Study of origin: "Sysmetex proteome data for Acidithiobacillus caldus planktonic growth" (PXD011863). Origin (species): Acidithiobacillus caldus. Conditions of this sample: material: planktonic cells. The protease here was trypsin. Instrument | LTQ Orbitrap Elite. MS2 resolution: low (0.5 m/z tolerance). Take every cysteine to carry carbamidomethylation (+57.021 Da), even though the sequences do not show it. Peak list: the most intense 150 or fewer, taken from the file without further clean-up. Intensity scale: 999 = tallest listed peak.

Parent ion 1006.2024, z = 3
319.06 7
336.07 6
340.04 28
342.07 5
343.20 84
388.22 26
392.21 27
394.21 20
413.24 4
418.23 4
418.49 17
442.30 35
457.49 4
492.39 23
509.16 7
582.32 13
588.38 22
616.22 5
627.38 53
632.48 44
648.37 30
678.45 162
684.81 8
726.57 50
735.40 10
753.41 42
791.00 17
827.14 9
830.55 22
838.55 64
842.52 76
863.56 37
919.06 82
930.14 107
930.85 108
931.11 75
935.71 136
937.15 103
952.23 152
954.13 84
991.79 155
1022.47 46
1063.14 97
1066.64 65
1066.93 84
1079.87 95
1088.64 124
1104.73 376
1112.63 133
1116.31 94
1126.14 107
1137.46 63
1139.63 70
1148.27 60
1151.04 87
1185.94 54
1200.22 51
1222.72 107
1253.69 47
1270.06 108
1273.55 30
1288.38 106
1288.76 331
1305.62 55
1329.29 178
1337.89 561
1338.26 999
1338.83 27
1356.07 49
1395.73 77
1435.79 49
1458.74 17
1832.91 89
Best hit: FGIVNPTIVGGTIYLGNSWDWVNAVPVK
P(correct): 90%
Modified residues: none
Chemical formula: C143H214N34O38
Calculated mass: 3015.5858 Da
Mass error: -0.2 ppm
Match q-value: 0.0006
Protein match: TetH (tetH, A4ZV25)
Observed mass: 3015.585 Da
Ions assigned:
| m/z | ion |
|---|---|
| 343.20 | y3 |
| 442.30 | y4 |
| 627.38 | y6 |
| 726.57 | y7 |
| 930.85 | y16^2 |
| 842.52 | b8 |
| 1288.38 | b24^2 |
| 1337.89 | b25^2 |
| 1139.63 | b12-NH3 |